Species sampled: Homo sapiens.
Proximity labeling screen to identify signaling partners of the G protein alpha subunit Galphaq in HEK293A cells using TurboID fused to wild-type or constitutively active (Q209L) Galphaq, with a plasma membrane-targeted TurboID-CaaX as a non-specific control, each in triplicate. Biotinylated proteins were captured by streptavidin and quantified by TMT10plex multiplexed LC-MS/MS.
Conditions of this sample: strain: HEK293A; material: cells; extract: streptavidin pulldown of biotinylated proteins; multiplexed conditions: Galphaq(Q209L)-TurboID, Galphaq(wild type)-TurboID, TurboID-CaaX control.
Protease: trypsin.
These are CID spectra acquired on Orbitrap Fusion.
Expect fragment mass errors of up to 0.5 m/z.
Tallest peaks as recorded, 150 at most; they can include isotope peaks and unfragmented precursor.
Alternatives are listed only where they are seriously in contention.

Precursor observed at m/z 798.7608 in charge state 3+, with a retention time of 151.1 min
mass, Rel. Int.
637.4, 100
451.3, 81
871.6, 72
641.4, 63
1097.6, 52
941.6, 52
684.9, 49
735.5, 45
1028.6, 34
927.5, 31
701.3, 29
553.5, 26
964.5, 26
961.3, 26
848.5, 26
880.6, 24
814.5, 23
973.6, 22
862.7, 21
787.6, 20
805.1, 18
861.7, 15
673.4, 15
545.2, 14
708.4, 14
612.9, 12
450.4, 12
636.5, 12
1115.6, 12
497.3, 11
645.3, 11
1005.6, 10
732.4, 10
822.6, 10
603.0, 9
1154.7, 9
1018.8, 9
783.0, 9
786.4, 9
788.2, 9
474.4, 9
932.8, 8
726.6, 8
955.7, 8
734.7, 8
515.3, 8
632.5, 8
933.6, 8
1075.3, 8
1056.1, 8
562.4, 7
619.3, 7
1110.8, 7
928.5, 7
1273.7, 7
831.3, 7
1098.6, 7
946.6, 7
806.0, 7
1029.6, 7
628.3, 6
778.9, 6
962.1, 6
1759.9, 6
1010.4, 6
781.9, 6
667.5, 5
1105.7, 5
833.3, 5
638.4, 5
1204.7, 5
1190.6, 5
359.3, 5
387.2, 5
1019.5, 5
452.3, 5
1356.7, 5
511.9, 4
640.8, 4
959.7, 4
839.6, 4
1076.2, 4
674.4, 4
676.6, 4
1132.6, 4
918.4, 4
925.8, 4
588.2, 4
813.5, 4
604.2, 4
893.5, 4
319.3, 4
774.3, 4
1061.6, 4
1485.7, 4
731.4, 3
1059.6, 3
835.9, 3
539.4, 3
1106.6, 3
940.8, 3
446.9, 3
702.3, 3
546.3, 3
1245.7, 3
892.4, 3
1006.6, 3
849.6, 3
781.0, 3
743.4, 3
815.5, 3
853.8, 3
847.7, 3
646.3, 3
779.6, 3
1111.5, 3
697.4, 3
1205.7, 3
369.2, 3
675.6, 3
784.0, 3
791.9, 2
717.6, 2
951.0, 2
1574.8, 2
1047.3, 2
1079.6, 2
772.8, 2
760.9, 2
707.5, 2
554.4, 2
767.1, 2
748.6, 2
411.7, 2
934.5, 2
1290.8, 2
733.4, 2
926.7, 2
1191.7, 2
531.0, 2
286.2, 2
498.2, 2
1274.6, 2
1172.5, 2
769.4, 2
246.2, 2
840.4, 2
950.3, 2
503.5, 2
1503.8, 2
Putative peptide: (tmtpro)-NTVLC(cam)NVVEQFLQADLAR 90%
Modified residues: a TMTpro tag on the N-terminus and carbamidomethylation on C5 | Theoretical neutral mass: 2393.2698 Da | Intensity explained: 16% | Bonds covered: 12 of 17 | Protein match: E3 ubiquitin/ISG15 ligase TRIM25 (TRIM25, Q14258) | Protein positions: 66-83 | Protein's organism: Homo sapiens
Peaks accounted for: 246.2 y2, 359.3 y3, 474.4 y4, 545.2 y5, 546.3 y5 M+1, 553.5 b7++, 603.0 b8++, 619.3 b3, 636.5 y11-H2O++, 645.3 y11++, 673.4 y6, 674.4 y6 M+1, 732.4 b4, 733.4 b4 M+1, 786.4 y7, 805.1 b11++, 861.7 b12++, 892.4 b5, 961.3 b14++, 1018.8 b15++, 1061.6 y9, 1105.7 b7, 1106.6 b7 M+1, 1190.6 y10, 1191.7 y10 M+1, 1204.7 b8, 1205.7 b8 M+1